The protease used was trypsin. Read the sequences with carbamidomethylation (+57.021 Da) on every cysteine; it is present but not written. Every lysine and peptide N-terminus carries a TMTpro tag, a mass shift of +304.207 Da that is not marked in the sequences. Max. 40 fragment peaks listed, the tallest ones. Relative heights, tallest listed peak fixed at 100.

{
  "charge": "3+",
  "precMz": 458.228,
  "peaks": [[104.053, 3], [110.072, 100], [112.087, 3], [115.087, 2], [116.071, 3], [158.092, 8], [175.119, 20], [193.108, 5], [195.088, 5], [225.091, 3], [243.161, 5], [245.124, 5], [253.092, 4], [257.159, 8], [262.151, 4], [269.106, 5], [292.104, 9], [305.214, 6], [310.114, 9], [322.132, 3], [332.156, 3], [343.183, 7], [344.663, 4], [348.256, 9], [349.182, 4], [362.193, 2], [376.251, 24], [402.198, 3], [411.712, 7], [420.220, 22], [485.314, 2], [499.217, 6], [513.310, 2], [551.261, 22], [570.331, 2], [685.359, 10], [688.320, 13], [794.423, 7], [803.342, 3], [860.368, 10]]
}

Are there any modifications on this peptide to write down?
No, nothing to report.

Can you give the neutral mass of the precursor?
The m/z less the proton mass (1.00728), all multiplied by 3, is 1371.662 Da.

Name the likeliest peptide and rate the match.
AHGDHMASSR (99%)

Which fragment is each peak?
110.072: imm H, 376.251: b1, 551.261: y5, 420.220: y4, 175.119: y1, 688.320: y6, 860.368: y8, 685.359: b4, 310.114: internal-HGD, 348.256: a1, 158.092: y1-17, 257.159: b2^2, 411.712: b5^2, 343.183: b4^2, 305.214: tag ion, 499.217: y9^2, 195.088: internal-HG, 245.124: y2-17, 269.106: internal-HM, 349.182: y3, 344.663: y6^2, 262.151: y2, 253.092: internal-DH, 112.087: imm R-17, 332.156: y3-17, 104.053: imm M, 803.342: y7, 485.314: a2, 570.331: b3, 513.310: b2

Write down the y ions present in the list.
y1, y2, y3, y4, y5, y6, y7, y8 and y9.